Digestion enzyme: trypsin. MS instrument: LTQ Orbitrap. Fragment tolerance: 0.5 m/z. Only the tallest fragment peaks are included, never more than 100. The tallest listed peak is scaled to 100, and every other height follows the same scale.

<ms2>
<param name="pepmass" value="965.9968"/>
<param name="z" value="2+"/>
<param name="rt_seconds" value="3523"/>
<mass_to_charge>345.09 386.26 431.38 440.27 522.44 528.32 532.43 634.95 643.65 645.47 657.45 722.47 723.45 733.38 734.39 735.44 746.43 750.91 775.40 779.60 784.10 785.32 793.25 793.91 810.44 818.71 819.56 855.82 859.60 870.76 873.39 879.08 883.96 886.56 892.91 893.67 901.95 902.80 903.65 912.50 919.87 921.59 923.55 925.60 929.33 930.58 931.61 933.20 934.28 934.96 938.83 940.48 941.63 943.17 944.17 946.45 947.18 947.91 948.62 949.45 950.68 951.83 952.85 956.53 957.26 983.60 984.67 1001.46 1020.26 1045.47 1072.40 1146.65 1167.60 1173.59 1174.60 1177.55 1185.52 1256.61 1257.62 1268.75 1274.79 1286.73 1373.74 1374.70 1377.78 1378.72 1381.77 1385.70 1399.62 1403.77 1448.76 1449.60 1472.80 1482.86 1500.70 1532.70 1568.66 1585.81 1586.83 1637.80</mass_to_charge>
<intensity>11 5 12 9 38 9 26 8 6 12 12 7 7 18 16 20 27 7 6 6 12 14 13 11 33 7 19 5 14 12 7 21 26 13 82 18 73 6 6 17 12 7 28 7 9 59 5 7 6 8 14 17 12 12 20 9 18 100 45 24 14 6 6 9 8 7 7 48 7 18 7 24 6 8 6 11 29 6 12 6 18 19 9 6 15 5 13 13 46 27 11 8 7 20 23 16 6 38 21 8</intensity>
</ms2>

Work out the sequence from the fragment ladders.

A precursor at m/z 965.9968 with charge 2+ means a neutral mass of 1929.979 Da.

Reading the y ions from the C-terminus, with water plus a proton (19.018) as the start:
y ion 431.38: +412.36 = unidentified residues
y ion 532.43: +101.05 = T
y ion 645.47: +113.04 = L/I
y ion 746.43: +100.96 = T
y ion 859.60: +113.17 = L/I
y ion 930.58: +70.98 = A
y ion 1045.47: +114.89 = D
y ion 1146.65: +101.18 = T
y ion 1274.79: +128.14 = K/Q
y ion 1403.77: +128.98 = E
y ion 1532.70: +128.93 = E
Between the last y ion and the whole peptide (MH+): 398.29 = unidentified residues

b ladder, starting at 1.007 for a proton, read from the N-terminus:
b ion 528.32: +527.31 = unidentified residues
b ion 657.45: +129.13 = E
b ion 785.32: +127.87 = K/Q
b ion 886.56: +101.24 = T
b ion 1001.46: +114.90 = D
b ion 1072.40: +70.94 = A
b ion 1185.52: +113.12 = L/I
b ion 1286.73: +101.21 = T
b ion 1399.62: +112.89 = L/I
b ion 1500.70: +101.08 = T
b ion 1637.80: +137.10 = H
Delta mass, final b ion to full peptide (MH+ minus water): 275.18 = a gap that may be C(+57.02) + D, or F + K/Q, or K/Q + M(+15.99) (this step gives no order)

Result: [gap 398.29]EE(K/Q)TDALTLTH[gap 275.18], incomplete where a mass is shown. L stands for leucine or isoleucine, which have the same mass.

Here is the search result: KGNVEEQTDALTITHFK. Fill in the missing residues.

The gap of 398.29 is KGNV, calculated 398.228.
The gap of 275.18 is FK, calculated 275.163.
Its calculated mass is 1929.980 Da, and the precursor gives 1929.979.

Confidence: 0.99
Annotated peaks: 431.38 (y3), 528.32 (b5), 532.43 (y4), 645.47 (y5), 657.45 (b6), 746.43 (y6), 785.32 (b7), 819.56 (b15 2+), 859.60 (y7), 873.39 (y15 2+), 886.56 (b8), 892.91 (b16 2+ or y16-H2O 2+), 901.95 (y16 2+), 912.50 (y8-H2O), 930.58 (y8), 931.61 (y8 M+1), 983.60 (b9-H2O), 1001.46 (b9), 1045.47 (y9), 1072.40 (b10), 1146.65 (y10), 1167.60 (b11-H2O), 1185.52 (b11), 1256.61 (y11-H2O), 1257.62 (y11-NH3), 1268.75 (b12-H2O), 1274.79 (y11), 1286.73 (b12), 1381.77 (b13-H2O), 1385.70 (y12-H2O), 1399.62 (b13), 1403.77 (y12), 1472.80 (a14), 1482.86 (b14-H2O), 1500.70 (b14), 1532.70 (y13), 1637.80 (b15)